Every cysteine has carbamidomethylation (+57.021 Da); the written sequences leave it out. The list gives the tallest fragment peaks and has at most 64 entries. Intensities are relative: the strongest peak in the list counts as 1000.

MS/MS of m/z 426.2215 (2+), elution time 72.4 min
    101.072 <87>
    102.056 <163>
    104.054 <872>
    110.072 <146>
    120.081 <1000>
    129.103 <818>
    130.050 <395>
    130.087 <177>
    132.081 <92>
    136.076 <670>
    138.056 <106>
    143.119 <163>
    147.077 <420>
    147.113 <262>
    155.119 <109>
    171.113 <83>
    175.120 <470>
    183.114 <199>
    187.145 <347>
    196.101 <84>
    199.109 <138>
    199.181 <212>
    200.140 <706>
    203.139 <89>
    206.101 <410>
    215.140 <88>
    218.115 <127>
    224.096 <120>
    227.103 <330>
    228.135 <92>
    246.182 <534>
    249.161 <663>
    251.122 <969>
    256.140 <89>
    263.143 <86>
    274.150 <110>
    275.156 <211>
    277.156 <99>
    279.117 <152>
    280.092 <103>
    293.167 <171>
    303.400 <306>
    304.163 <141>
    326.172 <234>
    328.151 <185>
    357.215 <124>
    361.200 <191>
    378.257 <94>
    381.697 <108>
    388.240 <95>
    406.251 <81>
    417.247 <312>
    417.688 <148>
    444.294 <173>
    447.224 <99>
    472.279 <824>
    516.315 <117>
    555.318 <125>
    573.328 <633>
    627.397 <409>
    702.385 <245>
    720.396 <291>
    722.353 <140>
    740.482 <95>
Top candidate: MFTPEVK
P(correct): 99%
Lower-ranked matches: none
Molecular formula: C39H62N8O11S
Calculated mass: 850.4259 Da
Error: +3.0 ppm
Explained intensity: 44%
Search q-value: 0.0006
Protein match: Isochorismatase domain-containing protein 1 (Dmel\CG3663, Q9W127)
Taxon: Drosophila melanogaster
Annotated peaks: y1 (147.113) | y2 (246.182) | y4 (472.279) | y5 (573.328) | y6 (720.396) | b2 (279.117) | y1-H2O (129.103) | y1-NH3 (130.087) | y3-H2O (357.215) | y5-H2O (555.318) | y6-H2O (702.385) | a2 (251.122) | internal-PEV (326.172) | internal-TPE (328.151) | imm. E (102.056) | imm. M (104.054) | imm. F (120.081)

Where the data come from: The origin of the sample is Drosophila melanogaster. Protein digestion was performed with trypsin. Method used for fragmentation: HCD.